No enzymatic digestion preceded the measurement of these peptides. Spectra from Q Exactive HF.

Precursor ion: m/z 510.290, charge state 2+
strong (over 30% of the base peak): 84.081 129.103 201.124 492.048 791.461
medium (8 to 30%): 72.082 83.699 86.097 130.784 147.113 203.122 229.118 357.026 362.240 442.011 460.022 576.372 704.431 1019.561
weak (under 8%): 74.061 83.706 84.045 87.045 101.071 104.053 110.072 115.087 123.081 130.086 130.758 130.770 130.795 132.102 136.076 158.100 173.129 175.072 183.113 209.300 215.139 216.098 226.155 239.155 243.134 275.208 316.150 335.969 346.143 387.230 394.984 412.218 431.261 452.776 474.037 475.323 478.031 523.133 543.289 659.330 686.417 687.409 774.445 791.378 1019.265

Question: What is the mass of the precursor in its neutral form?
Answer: 1018.565 Da [(m/z − 1.00728) × 2].

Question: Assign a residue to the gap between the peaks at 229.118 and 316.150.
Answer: Spacing 87.032 -> serine (S), residue mass 87.032.

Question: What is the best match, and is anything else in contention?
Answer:
* DLSQTISKK (confidence 99%)

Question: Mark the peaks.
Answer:
* 147.113 = y(1) +K
* 275.208 = y(2) +K
* 362.240 = y(3) +S
* 475.323 = y(4) +I
* 576.372 = y(5) +T
* 704.431 = y(6) +Q
* 791.461 = y(7) +S
* 452.776 = y(8)(2+) +L
* 229.118 = b(2) +DL
* 316.150 = b(3) +S
* 129.103 = y(1)-H2O
* 130.086 = y(1)-NH3
* 686.417 = y(6)-H2O
* 687.409 = y(6)-NH3
* 387.230 = y(7)-H2O(2+)
* 201.124 = a(2)
* 215.139 = TI internal
* 216.098 = SQ internal
* 74.061 = imm(T)
* 84.045 = imm(Q-NH3)
* 84.081 = imm(K-NH3)
* 86.097 = imm(L/I)
* 101.071 = imm(Q)

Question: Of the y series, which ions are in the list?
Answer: y1, y2, y3, y4, y5, y6, y7 and y8.

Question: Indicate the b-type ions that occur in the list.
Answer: b2 and b3.